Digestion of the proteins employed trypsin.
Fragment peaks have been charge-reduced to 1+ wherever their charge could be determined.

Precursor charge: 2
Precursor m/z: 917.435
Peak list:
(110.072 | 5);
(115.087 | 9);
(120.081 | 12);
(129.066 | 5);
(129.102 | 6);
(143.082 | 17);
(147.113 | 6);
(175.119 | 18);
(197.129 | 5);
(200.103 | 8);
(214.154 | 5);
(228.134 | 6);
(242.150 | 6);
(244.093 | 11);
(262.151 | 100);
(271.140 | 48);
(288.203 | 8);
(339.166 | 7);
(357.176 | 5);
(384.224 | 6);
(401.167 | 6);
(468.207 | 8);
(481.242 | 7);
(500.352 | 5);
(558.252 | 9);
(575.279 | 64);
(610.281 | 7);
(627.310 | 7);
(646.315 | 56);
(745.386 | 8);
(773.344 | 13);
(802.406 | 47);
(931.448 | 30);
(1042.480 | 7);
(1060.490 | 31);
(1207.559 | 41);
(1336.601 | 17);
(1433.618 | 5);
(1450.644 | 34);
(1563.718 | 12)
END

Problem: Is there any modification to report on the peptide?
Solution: No reportable modification.

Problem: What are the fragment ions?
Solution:
- 175.119: y1
- 262.151: y2
- 575.279: y5
- 646.315: y6
- 745.386: y7
- 802.406: y8
- 931.448: y9
- 1060.490: y10
- 1207.559: y11
- 1336.601: y12
- 1450.644: y13
- 1563.718: y14
- 143.082: b2
- 271.140: b3
- 384.224: b4
- 627.310: b6
- 558.252: y5-NH3
- 1042.480: y10-H2O
- 1433.618: y13-NH3
- 481.242: b5-NH3
- 610.281: b6-NH3
- 115.087: a2
- 200.103: int AQ
- 214.154: int QL-CO
- 228.134: int LN
- 242.150: int QL
- 244.093: int NE
- 339.166: int LNE-H2O
- 357.176: int LNE
- 401.167: int PTDS
- 120.081: Imm-F

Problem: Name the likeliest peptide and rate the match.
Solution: AAQLNEFEEGVAPTDSR (confidence 0.99)

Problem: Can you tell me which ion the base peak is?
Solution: m/z 262.151 is assigned as y2, that is, the last 2 residues (SR), charge 1+.

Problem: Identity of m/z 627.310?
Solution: m/z 627.310: b6, the first 6 residues (AAQLNE), charge 1+.

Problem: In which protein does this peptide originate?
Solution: SFRICE_000616 (SFRICE_000616, A0A2H1V134, Spodoptera frugiperda), residues 682 to 698; number of other genes with the same peptide: 1.